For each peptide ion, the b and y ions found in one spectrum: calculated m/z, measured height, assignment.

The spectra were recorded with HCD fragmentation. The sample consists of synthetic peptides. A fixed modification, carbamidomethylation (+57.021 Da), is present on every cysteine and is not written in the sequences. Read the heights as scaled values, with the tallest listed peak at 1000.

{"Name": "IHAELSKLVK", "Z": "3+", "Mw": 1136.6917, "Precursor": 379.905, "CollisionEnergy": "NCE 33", "peak_list": {"147.1128": [1000, "y1"], "246.1812": [570, "y2"], "251.1503": [230, "b2"], "322.1874": [90, "b3"], "359.2653": [150, "y3"], "390.2242": [80, "b7^2"], "451.2299": [210, "b4"], "564.3140": [40, "b5"], "574.3923": [70, "y5"], "651.3461": [70, "b6"], "779.4410": [140, "b7"], "892.5251": [30, "b8"]}}

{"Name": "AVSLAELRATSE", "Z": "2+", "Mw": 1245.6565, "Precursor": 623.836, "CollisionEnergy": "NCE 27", "peak_list": {"148.0604": [110, "y1"], "171.1128": [480, "b2"], "235.0925": [340, "y2"], "258.1448": [320, "b3"], "336.1401": [40, "y3"], "371.2289": [90, "b4"], "438.7247": [40, "y8^2"], "442.2660": [90, "b5"], "456.2691": [20, "b9^2"], "495.2667": [40, "y9^2"], "538.7828": [80, "y10^2"], "563.2784": [230, "y5"], "571.3086": [60, "b6"], "588.3170": [30, "y11^2"], "676.3624": [300, "y6"], "684.3926": [20, "b7"], "805.4050": [520, "y7"], "840.4938": [80, "b8"], "876.4421": [1000, "y8"], "911.5309": [60, "b9"], "989.5262": [170, "y9"], "1012.5786": [180, "b10"], "1076.5582": [650, "y10"], "1099.6106": [30, "b11"]}}

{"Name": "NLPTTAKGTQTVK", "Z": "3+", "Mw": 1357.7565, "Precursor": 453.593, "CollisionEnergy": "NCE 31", "peak_list": {"147.1128": [130, "y1"], "228.1343": [140, "b2"], "246.1812": [50, "y2"], "325.1870": [10, "b3"], "347.2289": [30, "y3"], "381.2294": [40, "y7^2"], "416.7480": [40, "y8^2"], "467.2718": [170, "y9^2"], "475.2875": [10, "y4"], "517.7957": [310, "y10^2"], "566.3220": [1000, "y11^2"], "576.3351": [20, "y5"], "622.8641": [20, "y12^2"], "633.3566": [190, "y6"], "761.4516": [90, "y7"], "832.4887": [70, "y8"], "933.5364": [100, "y9"], "1034.5841": [40, "y10"]}}

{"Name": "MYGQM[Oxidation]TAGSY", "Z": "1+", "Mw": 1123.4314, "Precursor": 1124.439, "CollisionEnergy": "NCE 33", "peak_list": {"182.0812": [130, "y1"], "295.1111": [930, "b2"], "326.1347": [110, "y3"], "352.1326": [350, "b3"], "397.1718": [110, "y4"], "480.1911": [1000, "b4"], "498.2195": [310, "y5"], "627.2265": [980, "b5"], "645.2549": [340, "y6"], "728.2742": [160, "b6"], "799.3113": [220, "b7"], "943.3648": [90, "b9"]}}

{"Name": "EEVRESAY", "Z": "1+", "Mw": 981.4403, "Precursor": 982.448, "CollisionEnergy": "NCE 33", "peak_list": {"259.0925": [130, "b2"], "340.1503": [50, "y3"], "514.2620": [140, "b4"], "625.2940": [40, "y5"], "643.3046": [70, "b5"], "724.3624": [1000, "y6"], "801.3737": [150, "b7"], "853.4050": [160, "y7"]}}

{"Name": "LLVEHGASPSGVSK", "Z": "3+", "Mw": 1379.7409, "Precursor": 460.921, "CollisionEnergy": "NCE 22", "peak_list": {"227.1754": [130, "b2"], "234.1448": [10, "y2"], "287.6634": [40, "y6^2"], "404.2216": [10, "b8^2"], "463.7382": [110, "y10^2"], "528.2595": [60, "y11^2"], "574.3195": [50, "y6"], "577.7936": [1000, "y12^2"], "634.3357": [350, "y13^2"], "661.3515": [20, "y7"], "789.4101": [30, "y9"], "807.4359": [10, "b8"]}}